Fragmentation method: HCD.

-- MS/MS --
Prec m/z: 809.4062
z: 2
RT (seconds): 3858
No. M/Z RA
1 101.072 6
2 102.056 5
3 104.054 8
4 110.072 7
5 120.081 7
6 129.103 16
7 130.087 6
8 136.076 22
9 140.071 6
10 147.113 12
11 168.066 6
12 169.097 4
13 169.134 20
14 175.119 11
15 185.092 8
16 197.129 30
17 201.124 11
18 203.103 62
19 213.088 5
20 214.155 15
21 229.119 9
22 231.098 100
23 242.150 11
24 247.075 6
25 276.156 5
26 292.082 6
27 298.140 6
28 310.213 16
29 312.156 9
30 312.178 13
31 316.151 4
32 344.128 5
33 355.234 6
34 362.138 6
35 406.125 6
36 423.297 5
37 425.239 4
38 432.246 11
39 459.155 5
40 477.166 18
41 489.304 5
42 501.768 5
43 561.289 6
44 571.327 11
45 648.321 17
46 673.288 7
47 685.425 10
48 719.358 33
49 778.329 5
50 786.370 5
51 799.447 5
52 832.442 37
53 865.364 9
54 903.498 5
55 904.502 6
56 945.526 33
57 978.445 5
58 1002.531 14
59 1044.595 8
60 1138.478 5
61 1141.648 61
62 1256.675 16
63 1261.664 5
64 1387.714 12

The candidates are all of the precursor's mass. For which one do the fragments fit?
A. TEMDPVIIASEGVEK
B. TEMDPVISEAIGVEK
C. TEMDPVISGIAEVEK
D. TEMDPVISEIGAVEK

TEMDPVIIASEGVEK, choice A.

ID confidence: very high
Fragment ions: 231.10 is b2, 203.10 is a2, 1141.65 is y11, 832.44 is y8, 719.36 is y7, 945.53 is y9, 197.13 is PV internal, 169.13 is PV-28 internal, 477.17 is b4, 648.32 is y6, 310.21 is PVI internal, 1256.68 is y12, 129.10 is y1-18, 147.11 is y1, 1387.71 is y13, 432.25 is y4, 571.33 is y11^2, 201.12 is VE-28 internal, 312.16 is DPV internal, 229.12 is VE internal, 104.05 is Imm-M, 1044.60 is y10, 673.29 is b6, 561.29 is y5, 247.08 is MD internal, 362.14 is b3, 130.09 is y1-17, 213.09 is b2-18, 344.13 is b3-18, 276.16 is y2, 459.16 is b4-18, 423.30 is PVII internal, 102.06 is Imm-E, 786.37 is b7, 425.24 is DPVI internal